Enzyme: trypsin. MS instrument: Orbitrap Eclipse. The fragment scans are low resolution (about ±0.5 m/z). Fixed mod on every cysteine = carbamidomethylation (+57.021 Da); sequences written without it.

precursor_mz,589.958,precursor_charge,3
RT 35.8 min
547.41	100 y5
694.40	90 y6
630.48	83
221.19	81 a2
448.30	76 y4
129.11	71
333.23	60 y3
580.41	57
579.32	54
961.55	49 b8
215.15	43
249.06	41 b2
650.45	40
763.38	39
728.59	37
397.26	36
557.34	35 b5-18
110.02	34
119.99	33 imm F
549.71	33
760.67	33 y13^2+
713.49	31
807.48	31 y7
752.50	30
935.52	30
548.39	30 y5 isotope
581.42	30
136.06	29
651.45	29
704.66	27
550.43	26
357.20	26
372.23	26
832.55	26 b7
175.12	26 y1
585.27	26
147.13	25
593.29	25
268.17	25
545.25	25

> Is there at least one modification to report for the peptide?
Yes. Modification list: oxidation on M10.

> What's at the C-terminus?
Arginine [R].

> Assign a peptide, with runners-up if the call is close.
* TFKPTQEEIM(ox)VDSAR | 99%

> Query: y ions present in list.
y1, y3, y4, y5, y6, y7 and y13.

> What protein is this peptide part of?
Serine/threonine-protein phosphatase PGAM5, mitochondrial (TGME49_222910, S8GJQ9), residues 385 to 399.

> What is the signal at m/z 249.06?
The peak at m/z 249.06 belongs to b2, i.e. the first 2 residues (TF), charge 1+.

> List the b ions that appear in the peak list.
b2, b7 and b8.